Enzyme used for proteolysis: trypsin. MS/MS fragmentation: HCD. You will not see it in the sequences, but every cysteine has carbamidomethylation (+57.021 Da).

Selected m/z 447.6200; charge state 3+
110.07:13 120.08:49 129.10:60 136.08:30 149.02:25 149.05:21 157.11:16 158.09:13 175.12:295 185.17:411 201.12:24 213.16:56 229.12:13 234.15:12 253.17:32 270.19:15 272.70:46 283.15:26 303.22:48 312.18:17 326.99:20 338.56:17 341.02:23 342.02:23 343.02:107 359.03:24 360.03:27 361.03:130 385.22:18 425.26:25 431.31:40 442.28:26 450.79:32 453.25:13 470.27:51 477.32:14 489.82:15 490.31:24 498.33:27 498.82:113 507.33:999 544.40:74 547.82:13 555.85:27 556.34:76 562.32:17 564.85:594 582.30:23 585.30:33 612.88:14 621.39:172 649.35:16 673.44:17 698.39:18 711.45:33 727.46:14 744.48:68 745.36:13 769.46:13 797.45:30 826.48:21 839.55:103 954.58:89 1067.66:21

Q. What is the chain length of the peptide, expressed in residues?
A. Residue count: 11.

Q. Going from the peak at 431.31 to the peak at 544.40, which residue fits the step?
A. The step is 113.09; leucine or isoleucine (L/I) has residue mass 113.08 and matches it.

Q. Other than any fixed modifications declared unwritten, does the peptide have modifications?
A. Modifications to report: none.

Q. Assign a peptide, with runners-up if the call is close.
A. VIDLRAELKKR, 99%

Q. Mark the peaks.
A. 157.11 (y(1)-H2O); 158.09 (y(1)-NH3); 175.12 (y(1)); 185.17 (a(2)); 201.12 (int. ID-CO); 213.16 (b(2)); 229.12 (int. ID); 270.19 (int. LR); 272.70 (y(4)++); 303.22 (y(2)); 338.56 (y(8)+++); 385.22 (int. DLR); 431.31 (y(3)); 442.28 (y(7)-NH3++); 450.79 (y(7)++); 470.27 (int. LRAE); 498.33 (y(8)-H2O++); 498.82 (y(8)-NH3++); 507.33 (y(8)++); 544.40 (y(4)); 555.85 (y(9)-H2O++); 556.34 (y(9)-NH3++); 564.85 (y(9)++); 621.39 (y(10)++); 673.44 (y(5)); 744.48 (y(6)); 769.46 (a(7)); 797.45 (b(7))